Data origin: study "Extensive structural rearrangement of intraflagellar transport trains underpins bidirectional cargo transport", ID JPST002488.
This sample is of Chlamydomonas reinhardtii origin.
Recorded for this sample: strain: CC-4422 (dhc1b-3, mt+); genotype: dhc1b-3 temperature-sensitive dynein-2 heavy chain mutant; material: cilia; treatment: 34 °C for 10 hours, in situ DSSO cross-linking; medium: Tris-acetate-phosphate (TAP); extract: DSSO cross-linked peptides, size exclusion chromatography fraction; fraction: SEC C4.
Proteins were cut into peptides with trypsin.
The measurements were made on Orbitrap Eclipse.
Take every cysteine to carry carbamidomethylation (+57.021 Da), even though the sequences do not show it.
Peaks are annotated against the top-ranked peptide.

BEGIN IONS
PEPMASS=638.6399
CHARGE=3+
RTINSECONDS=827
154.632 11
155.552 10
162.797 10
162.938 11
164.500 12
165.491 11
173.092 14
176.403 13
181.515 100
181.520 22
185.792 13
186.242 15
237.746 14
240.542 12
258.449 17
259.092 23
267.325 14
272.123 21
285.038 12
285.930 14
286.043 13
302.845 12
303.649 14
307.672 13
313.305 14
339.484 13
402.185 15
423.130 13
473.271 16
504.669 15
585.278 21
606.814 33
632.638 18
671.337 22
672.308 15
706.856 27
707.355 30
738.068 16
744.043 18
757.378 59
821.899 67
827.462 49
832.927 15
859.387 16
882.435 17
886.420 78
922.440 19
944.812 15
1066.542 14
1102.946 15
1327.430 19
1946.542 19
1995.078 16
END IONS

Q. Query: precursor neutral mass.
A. Computed: 1912.898 Da. Method: (m/z − 1.00728) × 3.

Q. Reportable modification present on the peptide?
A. No modification to report.

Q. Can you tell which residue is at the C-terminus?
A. That is lysine (K).

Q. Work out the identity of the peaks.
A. 473.27 = y4 | 827.46 = y7 | 606.81 = y10 2+ | 671.34 = y11 2+ | 706.86 = y12 2+ | 757.38 = y13 2+ | 821.90 = y14 2+ | 886.42 = y15 2+ | 272.12 = b3 | 1066.54 = y9-H2O | 632.64 = precursor-H2O 3+ | 707.36 = y12 2+ 13C

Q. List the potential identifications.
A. AAEETAEQEQPEKPTQK
Probability: 99%